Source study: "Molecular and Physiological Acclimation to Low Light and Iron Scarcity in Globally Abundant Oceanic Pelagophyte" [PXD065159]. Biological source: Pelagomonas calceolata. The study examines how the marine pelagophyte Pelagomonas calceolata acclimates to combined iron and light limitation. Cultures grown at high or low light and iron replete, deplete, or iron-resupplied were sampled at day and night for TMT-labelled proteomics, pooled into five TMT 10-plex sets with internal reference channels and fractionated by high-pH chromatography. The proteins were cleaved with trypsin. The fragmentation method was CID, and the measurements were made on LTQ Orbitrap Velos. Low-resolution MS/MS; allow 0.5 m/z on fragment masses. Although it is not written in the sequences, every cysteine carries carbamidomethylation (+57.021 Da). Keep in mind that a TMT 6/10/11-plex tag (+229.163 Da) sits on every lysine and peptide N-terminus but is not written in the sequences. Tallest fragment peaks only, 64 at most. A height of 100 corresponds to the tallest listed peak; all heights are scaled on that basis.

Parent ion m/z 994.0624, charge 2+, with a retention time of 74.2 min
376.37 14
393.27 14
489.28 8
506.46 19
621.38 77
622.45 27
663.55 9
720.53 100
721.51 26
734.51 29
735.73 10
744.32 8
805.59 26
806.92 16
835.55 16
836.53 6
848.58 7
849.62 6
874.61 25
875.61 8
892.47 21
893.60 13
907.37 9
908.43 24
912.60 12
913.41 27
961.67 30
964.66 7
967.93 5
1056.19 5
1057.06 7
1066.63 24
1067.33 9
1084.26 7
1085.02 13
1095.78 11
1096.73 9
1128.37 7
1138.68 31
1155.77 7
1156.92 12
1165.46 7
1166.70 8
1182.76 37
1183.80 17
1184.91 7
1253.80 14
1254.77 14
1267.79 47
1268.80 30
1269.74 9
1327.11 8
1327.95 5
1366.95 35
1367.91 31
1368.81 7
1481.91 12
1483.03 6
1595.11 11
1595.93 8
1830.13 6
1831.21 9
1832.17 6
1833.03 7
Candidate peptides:
1. YLDIASIFDGSSLK, 0.99
Mods: only the fixed ones
Monoisotopic mass: 1986.1079 Da
Share of listed intensity explained: 65%
Backbone bonds with an ion: 10 of 13
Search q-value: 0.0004
Taxon: Pelagomonas calceolata
Order taken from the database: I7-F8, S11-L13
Peak identities: 376.37: y1, 393.27: b1, 506.46: b2, 621.38: b3, 622.45: b3 iso1, 663.55: y4, 720.53: y5, 721.51: y5 iso1, 734.51: b4, 805.59: b5, 835.55: y6, 836.53: y6 iso1, 874.61: b6-H2O, 875.61: b6-H2O iso1, 892.47: b6, 893.60: b6 iso1, 964.66: y7-H2O, 1095.78: y8, 1096.73: y8 iso1, 1182.76: y9, 1183.80: y9 iso1, 1253.80: y10, 1267.79: b9, 1268.80: b9 iso1, 1366.95: y11, 1367.91: y11 iso1, 1481.91: y12, 1483.03: y12 iso1, 1595.11: y13, 1595.93: y13 iso1